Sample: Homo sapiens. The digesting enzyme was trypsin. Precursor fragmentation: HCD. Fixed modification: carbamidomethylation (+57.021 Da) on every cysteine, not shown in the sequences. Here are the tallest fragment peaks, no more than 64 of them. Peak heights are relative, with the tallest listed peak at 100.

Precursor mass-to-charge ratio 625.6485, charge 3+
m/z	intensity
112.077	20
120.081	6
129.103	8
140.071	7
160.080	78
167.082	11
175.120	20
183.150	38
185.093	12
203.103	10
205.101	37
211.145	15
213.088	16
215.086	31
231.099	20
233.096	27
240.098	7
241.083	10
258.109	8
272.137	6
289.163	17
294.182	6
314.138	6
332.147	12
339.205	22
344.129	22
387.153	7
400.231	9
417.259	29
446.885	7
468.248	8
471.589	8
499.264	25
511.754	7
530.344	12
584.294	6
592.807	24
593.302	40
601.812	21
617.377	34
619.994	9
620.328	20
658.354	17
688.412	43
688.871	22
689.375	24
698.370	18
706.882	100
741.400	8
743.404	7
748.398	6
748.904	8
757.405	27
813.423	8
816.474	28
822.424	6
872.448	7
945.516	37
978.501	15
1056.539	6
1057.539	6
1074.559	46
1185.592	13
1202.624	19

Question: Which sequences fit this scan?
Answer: MTETPIQEEQASIKNR
Certainty: confident, 99%

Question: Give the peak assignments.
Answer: 175.120 is y1 | 183.150 is internal PI-CO | 203.103 is internal TE-CO | 205.101 is a2 | 211.145 is internal PI | 213.088 is internal TE-H2O | 215.086 is b2-H2O | 231.099 is internal TE | 233.096 is b2 | 240.098 is internal QE-H2O | 258.109 is internal QE | 272.137 is y2-NH3 | 289.163 is y2 | 314.138 is internal TET-H2O | 332.147 is internal TET | 339.205 is internal PIQ | 344.129 is b3-H2O | 387.153 is internal QEE | 400.231 is y3-NH3 | 417.259 is y3 | 468.248 is internal PIQE | 530.344 is y4 | 592.807 is y10-H2O++ | 593.302 is y10-NH3++ | 601.812 is y10++ | 617.377 is y5 | 658.354 is y11++ | 688.412 is y6 | 698.370 is y12-NH3++ | 706.882 is y12++ | 748.398 is y13-H2O++ | 748.904 is y13-H2O++ M+1 | 757.405 is y13++ | 816.474 is y7 | 872.448 is y15++ | 945.516 is y8 | 1056.539 is y9-H2O | 1057.539 is y9-NH3 | 1074.559 is y9 | 1185.592 is y10-NH3 | 1202.624 is y10

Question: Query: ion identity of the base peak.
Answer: m/z 706.882 is labelled y12++, which refers to the last 12 residues (PIQEEQASIKNR), charge 2+.